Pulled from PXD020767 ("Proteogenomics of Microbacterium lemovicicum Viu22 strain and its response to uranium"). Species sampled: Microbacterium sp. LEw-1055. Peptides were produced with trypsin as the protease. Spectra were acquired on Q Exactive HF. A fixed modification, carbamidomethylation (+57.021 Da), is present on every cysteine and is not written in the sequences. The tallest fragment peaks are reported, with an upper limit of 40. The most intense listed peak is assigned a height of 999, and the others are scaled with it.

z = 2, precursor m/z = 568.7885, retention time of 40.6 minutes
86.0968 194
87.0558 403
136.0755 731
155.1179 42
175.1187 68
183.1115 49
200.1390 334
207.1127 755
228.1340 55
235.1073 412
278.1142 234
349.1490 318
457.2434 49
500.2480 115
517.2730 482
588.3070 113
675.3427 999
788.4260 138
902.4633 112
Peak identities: {"175.1187": "y1 +R", "517.2730": "y5", "588.3070": "y6 +A", "675.3427": "y7 +S", "788.4260": "y8 +L", "902.4633": "y9 +N", "235.1073": "b2 +AY", "349.1490": "b3 +N", "500.2480": "y5-NH3", "207.1127": "a2", "200.1390": "internal NL-CO", "228.1340": "internal NL", "278.1142": "internal YN", "86.0968": "immonium L/I", "87.0558": "immonium N", "136.0755": "immonium Y"}
Peptide candidates:
1. AYNLSAPTSGR (0.50)
2. AYNISAPTSGR (0.50)
The I/L forms fit the peaks equally well.
Neutral mass: 1135.562 Da